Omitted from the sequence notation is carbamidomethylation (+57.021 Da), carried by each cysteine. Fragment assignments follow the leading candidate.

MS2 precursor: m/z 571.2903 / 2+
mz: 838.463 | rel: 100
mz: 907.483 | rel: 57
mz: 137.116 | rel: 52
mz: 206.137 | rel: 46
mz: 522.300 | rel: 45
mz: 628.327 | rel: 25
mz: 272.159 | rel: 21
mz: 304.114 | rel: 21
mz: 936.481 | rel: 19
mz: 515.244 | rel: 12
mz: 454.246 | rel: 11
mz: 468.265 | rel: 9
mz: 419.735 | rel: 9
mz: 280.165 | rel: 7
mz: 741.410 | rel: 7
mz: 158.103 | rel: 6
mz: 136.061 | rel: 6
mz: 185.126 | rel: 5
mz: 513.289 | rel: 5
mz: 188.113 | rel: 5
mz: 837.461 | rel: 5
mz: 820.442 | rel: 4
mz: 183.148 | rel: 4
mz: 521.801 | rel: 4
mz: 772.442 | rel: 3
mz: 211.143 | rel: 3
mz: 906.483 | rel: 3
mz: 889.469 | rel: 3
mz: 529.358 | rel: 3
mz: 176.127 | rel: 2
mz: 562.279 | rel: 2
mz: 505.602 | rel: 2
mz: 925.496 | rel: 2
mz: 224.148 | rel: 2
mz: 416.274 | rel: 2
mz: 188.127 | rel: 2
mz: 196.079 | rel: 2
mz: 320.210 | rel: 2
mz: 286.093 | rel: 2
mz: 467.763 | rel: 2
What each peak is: 185.126 is y1 +R(+10) | 272.159 is y2 +S | 515.244 is y4 +NE | 628.327 is y5 +I | 741.410 is y6 +I | 838.463 is y7 +P | 419.735 is y7(2+) | 304.114 is b2 +K(+8)S(ph) | 907.483 is y8-H3PO4 | 454.246 is y8-H3PO4(2+) | 206.137 is b2-H3PO4 | 416.274 is b4-H3PO4 | 529.358 is b5-H3PO4 | 772.442 is b7-H3PO4 | 522.300 is precursor-H3PO4(2+) | 562.279 is precursor-H2O(2+) | 183.148 is int PI-CO | 211.143 is int PI
ID: K(+8)S(ph)PIINESR(+10) - 0.99
PTMs: a heavy SILAC label on K1, phosphorylation on S2 and a heavy SILAC label on R9
Elemental formula: C32[13C]12H79N8[15N]6O18P
Monoisotopic mass: 1140.5659 Da
Protein match: Serine/threonine-protein kinase PRP4 homolog (PRP4K, Q13523)
Protein's organism: Homo sapiens
Neutral mass: 1140.566 Da
Order taken from the database: K1-S2, N6-E7

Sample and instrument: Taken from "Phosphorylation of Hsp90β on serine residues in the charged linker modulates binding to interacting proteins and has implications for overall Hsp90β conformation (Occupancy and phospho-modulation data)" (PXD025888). Organism of origin: Homo sapiens. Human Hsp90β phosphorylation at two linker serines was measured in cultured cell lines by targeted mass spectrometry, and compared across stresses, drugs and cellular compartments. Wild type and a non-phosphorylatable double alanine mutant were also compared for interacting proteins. The peptides were measured on Orbitrap Fusion.